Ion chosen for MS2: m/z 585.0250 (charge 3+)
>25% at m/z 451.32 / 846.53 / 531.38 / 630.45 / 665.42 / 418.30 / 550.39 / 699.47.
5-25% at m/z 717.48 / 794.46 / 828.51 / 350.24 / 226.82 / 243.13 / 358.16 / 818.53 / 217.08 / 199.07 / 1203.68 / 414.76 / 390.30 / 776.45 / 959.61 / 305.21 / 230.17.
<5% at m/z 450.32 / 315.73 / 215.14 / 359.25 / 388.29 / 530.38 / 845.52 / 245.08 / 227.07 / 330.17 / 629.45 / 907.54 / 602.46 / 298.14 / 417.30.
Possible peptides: {"(tmtpro)-IIVSELEDVK(tmtpro)": "99%"}
Elemental formula: C67[13C]14H139N13[15N]4O24 | Intensity explained: 89% | Bond coverage: 9 of 9 | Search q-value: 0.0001 | From protein: DNA gyrase subunit A (gyrA, Q6MRR7) | Taxon: Bdellovibrio bacteriovorus | Stretches of unproven order: none
Peak labels: 451.32 -> y1, 846.53 -> b5, 531.38 -> b2, 630.45 -> b3, 665.42 -> y3, 418.30 -> b1, 550.39 -> y2, 699.47 -> b4-H2O, 717.48 -> b4, 794.46 -> y4, 828.51 -> b5-H2O, 243.13 -> internal EL, 358.16 -> internal LED, 818.53 -> a5, 217.08 -> internal SE, 199.07 -> internal SE-H2O, 1203.68 -> b8, 390.30 -> a1, 776.45 -> y4-H2O, 959.61 -> b6, 305.21 -> intact tag, 215.14 -> internal EL-CO, 245.08 -> internal ED, 227.07 -> internal ED-H2O, 330.17 -> internal SEL, 907.54 -> y5, 602.46 -> a3

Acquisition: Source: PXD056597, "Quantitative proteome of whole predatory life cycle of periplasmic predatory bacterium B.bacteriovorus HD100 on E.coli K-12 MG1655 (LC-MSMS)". Origin (species): Bdellovibrio bacteriovorus HD100. The sample: strain: HD100 and K-12 MG1655; material: cell pellet; genotype: wild type; medium: Ca/HEPES buffer. The digest was prepared with trypsin. Instrument used: Orbitrap Fusion Lumos.